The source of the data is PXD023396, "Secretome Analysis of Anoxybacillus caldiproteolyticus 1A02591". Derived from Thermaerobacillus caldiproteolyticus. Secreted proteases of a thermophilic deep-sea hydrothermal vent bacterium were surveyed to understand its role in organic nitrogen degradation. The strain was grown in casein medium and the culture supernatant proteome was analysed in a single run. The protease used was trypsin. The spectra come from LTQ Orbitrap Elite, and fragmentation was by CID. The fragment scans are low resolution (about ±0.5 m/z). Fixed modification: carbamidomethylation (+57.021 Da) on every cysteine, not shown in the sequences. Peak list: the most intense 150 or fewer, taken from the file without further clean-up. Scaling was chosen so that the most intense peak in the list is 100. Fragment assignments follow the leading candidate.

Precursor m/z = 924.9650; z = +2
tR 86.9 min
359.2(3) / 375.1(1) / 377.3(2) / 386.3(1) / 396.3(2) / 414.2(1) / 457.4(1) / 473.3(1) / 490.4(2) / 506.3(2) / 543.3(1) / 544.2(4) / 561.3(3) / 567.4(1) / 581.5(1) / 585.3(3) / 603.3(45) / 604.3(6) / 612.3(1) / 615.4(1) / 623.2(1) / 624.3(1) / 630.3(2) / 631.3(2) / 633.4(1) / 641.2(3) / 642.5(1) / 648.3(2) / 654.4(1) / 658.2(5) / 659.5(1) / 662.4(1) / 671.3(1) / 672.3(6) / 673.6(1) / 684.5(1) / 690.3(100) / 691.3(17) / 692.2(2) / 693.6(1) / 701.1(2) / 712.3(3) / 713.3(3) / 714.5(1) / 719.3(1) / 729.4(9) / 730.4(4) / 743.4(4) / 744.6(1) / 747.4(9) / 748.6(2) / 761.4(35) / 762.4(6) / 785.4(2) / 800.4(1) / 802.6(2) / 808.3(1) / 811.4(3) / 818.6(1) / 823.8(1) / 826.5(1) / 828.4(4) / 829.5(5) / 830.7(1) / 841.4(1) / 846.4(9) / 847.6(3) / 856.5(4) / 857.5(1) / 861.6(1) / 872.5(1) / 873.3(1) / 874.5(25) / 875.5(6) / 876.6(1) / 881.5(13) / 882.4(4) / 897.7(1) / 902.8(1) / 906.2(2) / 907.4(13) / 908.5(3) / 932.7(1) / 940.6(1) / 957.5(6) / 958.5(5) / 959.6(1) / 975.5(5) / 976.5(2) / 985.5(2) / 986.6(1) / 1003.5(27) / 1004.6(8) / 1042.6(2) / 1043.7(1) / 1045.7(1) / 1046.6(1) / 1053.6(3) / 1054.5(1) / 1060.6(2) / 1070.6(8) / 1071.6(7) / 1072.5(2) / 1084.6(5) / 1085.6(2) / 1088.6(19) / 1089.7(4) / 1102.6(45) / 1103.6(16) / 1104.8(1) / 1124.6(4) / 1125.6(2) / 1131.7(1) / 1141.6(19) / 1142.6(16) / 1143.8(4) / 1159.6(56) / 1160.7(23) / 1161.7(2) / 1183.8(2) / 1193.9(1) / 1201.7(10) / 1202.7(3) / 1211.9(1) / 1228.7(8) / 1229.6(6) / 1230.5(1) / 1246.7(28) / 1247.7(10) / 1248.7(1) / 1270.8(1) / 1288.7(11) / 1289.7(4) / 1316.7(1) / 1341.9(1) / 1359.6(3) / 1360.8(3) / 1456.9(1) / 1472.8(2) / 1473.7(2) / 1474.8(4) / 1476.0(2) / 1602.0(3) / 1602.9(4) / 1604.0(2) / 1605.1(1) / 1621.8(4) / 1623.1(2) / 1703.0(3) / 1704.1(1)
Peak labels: y_3 = 377.3, y_5 = 603.3, y_6 = 690.3, y_7 = 761.4, y_8 = 874.5, y_9 = 1003.5, y_10 = 1102.6, y_11 = 1201.7, y_12 = 1288.7, y_13 = 1359.6, y_14 = 1474.8, y_15 = 1621.8, y_15^2 = 811.4, b_5 = 561.3, b_6 = 648.3, b_7 = 747.4, b_8 = 846.4, b_9 = 975.5, b_10 = 1088.6, b_11 = 1159.6, b_12 = 1246.7, b_14 = 1472.8, y_3-18 = 359.2, y_5-18 = 585.3, y_6-18 = 672.3, y_7-18 = 743.4, y_8-18 = 856.5, y_9-18 = 985.5, y_10-18 = 1084.6, b_5-17 = 544.2, b_6-17 = 631.3, b_7-18 = 729.4, b_8-18 = 828.4, b_8-17 = 829.5, b_9-18 = 957.5, b_10-18 = 1070.6, b_11-18 = 1141.6, b_12-18 = 1228.7, y_5+i = 604.3, y_6+i = 691.3, y_7-18+i = 744.6, b_7+i = 748.6, y_7+i = 762.4, b_8-17+i = 830.7, b_8+i = 847.6, y_8-18+i = 857.5, y_8+i = 875.5, b_9+i = 976.5, y_9-18+i = 986.6, y_9+i = 1004.6, b_10+i = 1089.7, y_10+i = 1103.6, b_11+i = 1160.7, y_11+i = 1202.7, b_12+i = 1247.7, y_12+i = 1289.7, y_13+i = 1360.8, b_14+i = 1473.7, y_14+i = 1476.0
Call: NLFDASVVELASPEETK
ID confidence: almost certain, 99%
Modifications: none
Chemical formula: C81H129N19O30
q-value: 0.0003
From protein: Proline--tRNA ligase (proS, A0A7W0BYY8)
Protein positions: 307-323
Taxon: Thermaerobacillus caldiproteolyticus